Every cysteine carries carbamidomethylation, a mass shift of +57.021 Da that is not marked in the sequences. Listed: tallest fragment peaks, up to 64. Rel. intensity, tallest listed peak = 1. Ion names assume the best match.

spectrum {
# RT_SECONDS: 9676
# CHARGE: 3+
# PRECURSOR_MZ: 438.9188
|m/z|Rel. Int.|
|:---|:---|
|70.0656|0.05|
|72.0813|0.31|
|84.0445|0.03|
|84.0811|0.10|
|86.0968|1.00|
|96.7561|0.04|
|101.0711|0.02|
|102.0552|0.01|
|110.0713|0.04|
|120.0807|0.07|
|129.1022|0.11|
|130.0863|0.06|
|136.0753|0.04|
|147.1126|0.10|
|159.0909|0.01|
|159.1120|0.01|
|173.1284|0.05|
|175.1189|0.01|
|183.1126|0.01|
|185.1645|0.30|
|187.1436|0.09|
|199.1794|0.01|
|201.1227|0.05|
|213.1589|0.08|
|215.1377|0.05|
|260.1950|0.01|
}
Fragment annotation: 147.1126 y1 +K, 260.1950 y2 +L, 213.1589 b2 +LV, 129.1022 y1-H2O, 130.0863 y1-NH3, 185.1645 a2, 173.1284 int(LS-CO), 183.1126 int(LS-H2O), 201.1227 int(LS), 72.0813 immonium V, 84.0811 immonium K-NH3, 86.0968 immonium L/I, 110.0713 immonium H, 136.0753 immonium Y
Ranking:
* LVLSDGVHYALK, probability 0.90
Modified residues: none
Mass error: +0.2 ppm
Explained intensity: 84%
Bonds covered: 3 of 11

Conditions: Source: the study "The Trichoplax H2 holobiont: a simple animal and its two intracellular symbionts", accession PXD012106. The material is from Trichoplax sp. H2. The sample: material: whole animals. Enzyme used for proteolysis: trypsin. Fragmentation by HCD; spectra measured on Q Exactive.